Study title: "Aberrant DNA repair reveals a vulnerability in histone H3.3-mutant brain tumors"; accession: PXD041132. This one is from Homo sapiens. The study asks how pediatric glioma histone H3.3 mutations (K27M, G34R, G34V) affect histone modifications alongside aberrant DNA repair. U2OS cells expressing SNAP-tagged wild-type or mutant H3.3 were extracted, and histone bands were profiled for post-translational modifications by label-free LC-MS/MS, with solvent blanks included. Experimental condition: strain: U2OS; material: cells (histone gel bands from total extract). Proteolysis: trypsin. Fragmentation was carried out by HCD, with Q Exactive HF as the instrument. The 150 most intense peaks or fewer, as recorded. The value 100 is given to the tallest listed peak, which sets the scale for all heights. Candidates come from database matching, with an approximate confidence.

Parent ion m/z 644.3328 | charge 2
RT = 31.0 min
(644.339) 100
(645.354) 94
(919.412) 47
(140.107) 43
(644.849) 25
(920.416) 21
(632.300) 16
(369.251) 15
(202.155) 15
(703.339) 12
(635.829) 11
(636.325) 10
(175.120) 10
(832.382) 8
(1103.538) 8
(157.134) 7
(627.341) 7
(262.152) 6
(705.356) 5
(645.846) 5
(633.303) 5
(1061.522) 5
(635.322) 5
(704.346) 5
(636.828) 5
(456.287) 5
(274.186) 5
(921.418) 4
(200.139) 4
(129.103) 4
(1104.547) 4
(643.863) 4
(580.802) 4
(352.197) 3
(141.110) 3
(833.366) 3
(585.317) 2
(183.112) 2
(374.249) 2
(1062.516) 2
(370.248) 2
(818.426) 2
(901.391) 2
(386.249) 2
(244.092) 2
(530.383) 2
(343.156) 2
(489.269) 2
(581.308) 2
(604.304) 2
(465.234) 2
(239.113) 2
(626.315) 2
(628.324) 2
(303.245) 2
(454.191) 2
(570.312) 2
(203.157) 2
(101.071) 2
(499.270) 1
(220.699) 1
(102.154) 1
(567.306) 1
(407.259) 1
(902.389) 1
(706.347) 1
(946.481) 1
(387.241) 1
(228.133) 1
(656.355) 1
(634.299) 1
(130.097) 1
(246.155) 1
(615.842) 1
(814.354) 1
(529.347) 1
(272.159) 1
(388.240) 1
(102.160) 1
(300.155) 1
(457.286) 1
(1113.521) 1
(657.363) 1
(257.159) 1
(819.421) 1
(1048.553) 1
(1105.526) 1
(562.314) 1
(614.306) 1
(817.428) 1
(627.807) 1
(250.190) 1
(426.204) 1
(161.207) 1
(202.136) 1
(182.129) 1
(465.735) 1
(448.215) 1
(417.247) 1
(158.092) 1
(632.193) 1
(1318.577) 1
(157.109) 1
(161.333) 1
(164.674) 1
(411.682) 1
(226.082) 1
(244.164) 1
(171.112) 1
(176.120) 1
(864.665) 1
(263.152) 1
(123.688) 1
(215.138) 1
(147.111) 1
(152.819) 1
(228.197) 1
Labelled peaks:
- 175.120: y1
- 262.152: y2
- 448.215: y4
- 632.300: y6
- 703.339: y7
- 832.382: y8
- 919.412: y9
- 1103.538: y10
- 369.251: b2
- 456.287: b3
- 656.355: b5
- 157.109: y1-18
- 158.092: y1-17
- 157.134: a1
- 635.322: prec-18^2
- 244.164: int K[Propionyl]S-28
- 272.159: int K[Propionyl]S
- 263.152: y2 iso1
- 633.303: y6 iso1
- 657.363: b5 iso1
- 704.346: y7 iso1
- 920.416: y9 iso1
- 921.418: y9 iso2
- 1104.547: y10 iso1
Assignment: K[Propionyl]K[Propionyl]SEAPSGESR 90%
Formula: C53H90N16O21
Calculated mass: 1286.6466 Da
Precursor error: +3.4 ppm
Explained intensity: 29%
Backbone bonds with an ion: 8 of 10
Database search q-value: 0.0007
Precursor neutral mass: 1286.651 Da